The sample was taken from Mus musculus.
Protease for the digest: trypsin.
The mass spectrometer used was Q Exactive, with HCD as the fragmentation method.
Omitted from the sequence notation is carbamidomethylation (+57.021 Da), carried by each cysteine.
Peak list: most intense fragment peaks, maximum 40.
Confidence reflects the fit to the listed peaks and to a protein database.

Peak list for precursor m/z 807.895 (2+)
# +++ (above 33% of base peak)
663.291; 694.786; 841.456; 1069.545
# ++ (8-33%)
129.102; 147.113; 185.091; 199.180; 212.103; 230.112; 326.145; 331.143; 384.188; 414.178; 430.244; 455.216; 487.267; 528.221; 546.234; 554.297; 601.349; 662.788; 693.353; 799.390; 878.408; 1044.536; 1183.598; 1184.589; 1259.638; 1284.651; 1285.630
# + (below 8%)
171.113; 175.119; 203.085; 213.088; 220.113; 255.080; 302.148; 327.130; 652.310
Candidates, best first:
1) MAQTNPMPGSLGPWK (confidence 99%)
Monoisotopic mass: 1613.7694 Da | Share of listed intensity explained: 54% | Bond coverage: 8 of 14 | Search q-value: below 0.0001 | Residues the ladder does not order: M1-A2, P6-M7, P8-L11, P13-W14
Annotated peaks: {"129.102": "y1-H2O", "147.113": "y1", "171.113": "internal-LG", "203.085": "b2", "212.103": "internal-NP", "230.112": "internal-QT", "331.143": "b3", "414.178": "b4-H2O", "430.244": "y3", "487.267": "y4", "528.221": "b5-H2O", "546.234": "b5", "841.456": "y8", "1069.545": "y10", "1183.598": "y11", "1284.651": "y12"}